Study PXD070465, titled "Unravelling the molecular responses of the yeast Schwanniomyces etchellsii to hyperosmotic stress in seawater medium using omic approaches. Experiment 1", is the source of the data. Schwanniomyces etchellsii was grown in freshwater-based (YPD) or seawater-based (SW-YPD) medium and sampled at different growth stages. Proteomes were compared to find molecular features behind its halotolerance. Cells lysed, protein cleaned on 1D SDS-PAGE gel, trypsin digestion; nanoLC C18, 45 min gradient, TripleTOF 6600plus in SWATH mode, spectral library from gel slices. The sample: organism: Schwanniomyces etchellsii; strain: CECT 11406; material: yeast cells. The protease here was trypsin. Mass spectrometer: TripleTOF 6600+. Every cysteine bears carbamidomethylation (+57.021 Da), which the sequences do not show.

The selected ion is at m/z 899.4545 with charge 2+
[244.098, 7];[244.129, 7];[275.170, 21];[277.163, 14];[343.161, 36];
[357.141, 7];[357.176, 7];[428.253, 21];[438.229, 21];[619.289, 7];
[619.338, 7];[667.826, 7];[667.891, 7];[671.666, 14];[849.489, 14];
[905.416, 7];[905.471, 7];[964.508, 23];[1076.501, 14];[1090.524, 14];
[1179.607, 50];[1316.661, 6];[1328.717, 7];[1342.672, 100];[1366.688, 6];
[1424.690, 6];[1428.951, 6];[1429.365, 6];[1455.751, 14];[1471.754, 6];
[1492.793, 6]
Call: VDQLYSQDIVQAYAGK - 90%
PTMs: none | Formula: C80H124N20O27 | Precursor error: -0.0 ppm | Share of listed intensity explained: 60% | Bonds covered: 7 of 15 | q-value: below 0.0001 | Order not fixed by the main ion series: V1-Q3, S6-Q7, I9-A12, A14-K16
Annotation:
y3 275.170
b3 343.161
DQL internal 357.176
y4 438.229
y8 849.489
y9 964.508
y11 1179.607
y12 1342.672
y13 1455.751